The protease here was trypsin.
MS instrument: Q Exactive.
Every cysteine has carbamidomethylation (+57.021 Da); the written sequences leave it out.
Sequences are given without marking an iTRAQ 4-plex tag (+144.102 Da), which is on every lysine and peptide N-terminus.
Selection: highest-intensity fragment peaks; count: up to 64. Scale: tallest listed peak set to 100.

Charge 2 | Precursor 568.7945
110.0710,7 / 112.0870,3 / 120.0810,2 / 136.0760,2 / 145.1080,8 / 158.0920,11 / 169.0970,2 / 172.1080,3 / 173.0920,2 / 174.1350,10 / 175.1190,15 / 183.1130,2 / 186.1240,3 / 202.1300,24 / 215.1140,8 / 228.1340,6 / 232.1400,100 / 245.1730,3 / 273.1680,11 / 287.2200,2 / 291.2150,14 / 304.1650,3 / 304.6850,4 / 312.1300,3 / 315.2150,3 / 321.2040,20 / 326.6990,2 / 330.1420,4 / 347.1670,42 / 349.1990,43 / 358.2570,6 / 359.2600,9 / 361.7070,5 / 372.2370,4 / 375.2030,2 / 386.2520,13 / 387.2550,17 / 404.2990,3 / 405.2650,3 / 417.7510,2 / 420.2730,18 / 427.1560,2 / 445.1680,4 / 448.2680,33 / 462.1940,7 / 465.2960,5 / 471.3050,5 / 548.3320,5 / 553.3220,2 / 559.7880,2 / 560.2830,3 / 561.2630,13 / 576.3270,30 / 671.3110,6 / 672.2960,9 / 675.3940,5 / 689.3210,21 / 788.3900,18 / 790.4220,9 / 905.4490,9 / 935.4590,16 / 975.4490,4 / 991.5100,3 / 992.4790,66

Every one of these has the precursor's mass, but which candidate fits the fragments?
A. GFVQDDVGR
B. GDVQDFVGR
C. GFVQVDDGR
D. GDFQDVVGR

(C)

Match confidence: high, 99%
Fragment matches:
ion	m/z
imm. R-NH3	112.0870
imm. F	120.0810
tag ion	145.1080
y1-NH3	158.0920
a1	174.1350
y1	175.1190
b1	202.1300
y2-NH3	215.1140
internal-VQ	228.1340
y2	232.1400
a2	321.2040
y3-NH3	330.1420
y3	347.1670
b2	349.1990
internal-FVQ	375.2030
a3	420.2730
y4-NH3	445.1680
b3	448.2680
y4	462.1940
a4	548.3320
p-H2O^2	559.7880
p-NH3^2	560.2830
y5	561.2630
b4	576.3270
y6-H2O	671.3110
y6-NH3	672.2960
b5	675.3940
y6	689.3210
y7	788.3900
b6	790.4220
b7	905.4490
y8	935.4590